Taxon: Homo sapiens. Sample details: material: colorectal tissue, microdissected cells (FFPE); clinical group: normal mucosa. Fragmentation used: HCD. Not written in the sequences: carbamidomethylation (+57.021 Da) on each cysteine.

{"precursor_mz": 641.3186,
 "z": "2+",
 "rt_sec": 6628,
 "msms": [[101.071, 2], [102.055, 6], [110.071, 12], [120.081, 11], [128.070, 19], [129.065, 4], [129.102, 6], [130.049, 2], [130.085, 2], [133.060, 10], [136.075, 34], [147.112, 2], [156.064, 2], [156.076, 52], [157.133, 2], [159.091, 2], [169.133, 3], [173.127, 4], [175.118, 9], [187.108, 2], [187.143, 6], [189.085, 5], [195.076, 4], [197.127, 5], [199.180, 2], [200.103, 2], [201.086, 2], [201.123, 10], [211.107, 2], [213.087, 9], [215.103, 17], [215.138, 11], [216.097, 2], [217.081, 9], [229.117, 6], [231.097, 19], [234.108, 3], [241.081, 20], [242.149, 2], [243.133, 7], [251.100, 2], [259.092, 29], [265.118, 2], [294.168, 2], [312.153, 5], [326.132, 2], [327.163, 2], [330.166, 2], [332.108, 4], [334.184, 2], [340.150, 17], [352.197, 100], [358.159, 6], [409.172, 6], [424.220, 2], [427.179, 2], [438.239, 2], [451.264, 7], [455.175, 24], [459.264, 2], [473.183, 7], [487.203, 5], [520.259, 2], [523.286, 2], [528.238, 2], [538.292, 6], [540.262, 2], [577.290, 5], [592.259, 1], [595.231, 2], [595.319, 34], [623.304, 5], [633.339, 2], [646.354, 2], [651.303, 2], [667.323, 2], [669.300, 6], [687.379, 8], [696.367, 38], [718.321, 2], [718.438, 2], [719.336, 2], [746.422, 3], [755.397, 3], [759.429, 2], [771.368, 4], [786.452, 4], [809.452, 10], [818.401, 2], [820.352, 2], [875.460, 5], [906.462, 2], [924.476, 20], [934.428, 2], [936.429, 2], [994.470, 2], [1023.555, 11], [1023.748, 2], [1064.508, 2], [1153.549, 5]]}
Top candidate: EEVDLTGSVPVH
Match confidence: very strong
PTMs: none | Formula: C55H88N14O21 | Explained intensity: 64%
Assigned peaks: {"156.076": "y1", "352.197": "y3", "451.264": "y4", "538.292": "y5", "595.319": "y6", "696.367": "y7", "809.452": "y8", "924.476": "y9", "1023.555": "y10", "259.092": "b2", "358.159": "b3", "473.183": "b4", "334.184": "y3-H2O", "906.462": "y9-H2O", "241.081": "b2-H2O", "340.150": "b3-H2O", "455.175": "b4-H2O", "669.300": "b6-H2O", "102.055": "a1", "231.097": "a2", "330.166": "a3", "169.133": "VP-CO internal", "187.108": "SV internal", "187.143": "LT-CO internal", "197.127": "VP internal", "201.123": "EV-CO internal", "211.107": "EV-H2O internal", "215.103": "VD internal", "215.138": "LT internal", "229.117": "EV internal", "110.071": "immonium H"}